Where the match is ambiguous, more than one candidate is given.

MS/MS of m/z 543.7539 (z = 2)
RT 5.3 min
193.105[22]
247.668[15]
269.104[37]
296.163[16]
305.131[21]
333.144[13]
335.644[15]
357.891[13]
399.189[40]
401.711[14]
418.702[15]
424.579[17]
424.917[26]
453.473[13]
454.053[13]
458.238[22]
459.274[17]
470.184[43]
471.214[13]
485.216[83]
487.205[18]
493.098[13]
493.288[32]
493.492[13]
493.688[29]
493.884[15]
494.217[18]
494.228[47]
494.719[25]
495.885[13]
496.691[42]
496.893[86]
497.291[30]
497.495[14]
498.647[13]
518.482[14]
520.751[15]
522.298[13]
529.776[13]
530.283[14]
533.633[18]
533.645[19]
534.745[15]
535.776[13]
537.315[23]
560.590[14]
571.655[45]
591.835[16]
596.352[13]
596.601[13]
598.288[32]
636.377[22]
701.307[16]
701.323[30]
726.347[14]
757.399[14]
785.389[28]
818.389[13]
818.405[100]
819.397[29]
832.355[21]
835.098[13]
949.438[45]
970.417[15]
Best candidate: HMGGSKQAGDV
Conf.: 99%
Modifications: none; Error: +0.8 ppm; Bonds covered: 7 of 10; Species: Mus musculus
Peak annotations: 269.104 (b2) | 399.189 (b8++) | 418.702 (b9-H2O++) | 470.184 (b5) | 471.214 (y5-H2O) | 485.216 (b10++) | 534.745 (parent-H2O++) | 598.288 (b6) | 726.347 (b7) | 818.405 (y9) | 949.438 (y10)

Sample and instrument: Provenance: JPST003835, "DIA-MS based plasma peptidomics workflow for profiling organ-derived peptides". Species: Mus musculus. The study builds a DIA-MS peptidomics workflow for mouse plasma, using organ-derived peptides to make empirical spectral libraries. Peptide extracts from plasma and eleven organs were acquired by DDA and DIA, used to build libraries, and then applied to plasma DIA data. Sample details: material: kidney; extract: endogenous peptide extract. Prep note: protease digestion skipped. Which instrument? timsTOF HT.